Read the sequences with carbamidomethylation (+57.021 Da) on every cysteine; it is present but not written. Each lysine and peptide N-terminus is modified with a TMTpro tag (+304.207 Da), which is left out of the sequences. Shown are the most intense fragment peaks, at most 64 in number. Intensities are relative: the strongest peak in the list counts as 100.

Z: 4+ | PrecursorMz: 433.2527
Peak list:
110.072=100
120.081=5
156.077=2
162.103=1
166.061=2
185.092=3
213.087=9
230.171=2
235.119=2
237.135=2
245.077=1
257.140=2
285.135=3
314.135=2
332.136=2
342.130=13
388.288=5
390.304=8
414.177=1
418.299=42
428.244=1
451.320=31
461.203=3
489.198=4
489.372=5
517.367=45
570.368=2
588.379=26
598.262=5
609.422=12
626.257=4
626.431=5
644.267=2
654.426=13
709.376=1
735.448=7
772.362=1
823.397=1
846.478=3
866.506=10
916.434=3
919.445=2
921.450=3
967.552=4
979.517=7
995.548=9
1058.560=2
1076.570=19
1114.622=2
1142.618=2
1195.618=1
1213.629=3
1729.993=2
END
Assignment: LVHPDEFHK
Probability: 99%
Modifications: only the fixed ones
Chemical formula: C68[13C]14H126N16[15N]4O20
Calculated mass: 1728.9808 Da
Precursor error: +0.5 ppm
Share of listed intensity explained: 89%
Source protein: Myotilin isoform X1 (MYOT, A0A9F2NW81)
Protein positions: 308-316
Observed mass: 1728.982 Da
Residues the ladder does not order: none
Matched peaks:
- 110.072: H immonium
- 517.367: b2
- 418.299: b1
- 451.320: y1
- 588.379: y2
- 1076.570: y6
- 342.130: int PDE
- 654.426: b3
- 866.506: b5
- 995.548: b6
- 213.087: int PD
- 390.304: a1
- 735.448: y3
- 979.517: y5
- 489.372: a2
- 120.081: F immonium
- 626.431: a3
- 626.257: int PDEFH
- 967.552: a6
- 489.198: int PDEF
- 846.478: y4-18
- 285.135: int FH
- 185.092: int PD-28
- 1213.629: y7
- 1142.618: b7
- 1114.622: a7
- 235.119: int HP
- 1058.560: y6-18
- 1729.993: precursor
- 257.140: int FH-28
- 237.135: int VH
- 570.368: y2-18
- 245.077: int DE
- 414.177: int EFH
- 1195.618: y7-18

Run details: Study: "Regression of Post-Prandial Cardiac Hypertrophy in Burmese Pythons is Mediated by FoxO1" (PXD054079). The biological material was derived from Python bivittatus. Recorded for this sample: material: heart ventricle tissue; mixed: pooled feeding timepoints (TMT multiplex). Peptides were produced with trypsin as the protease. For these measurements the instrument was Q Exactive HF-X. The software merged each recognised isotope cluster into one peak at charge 1.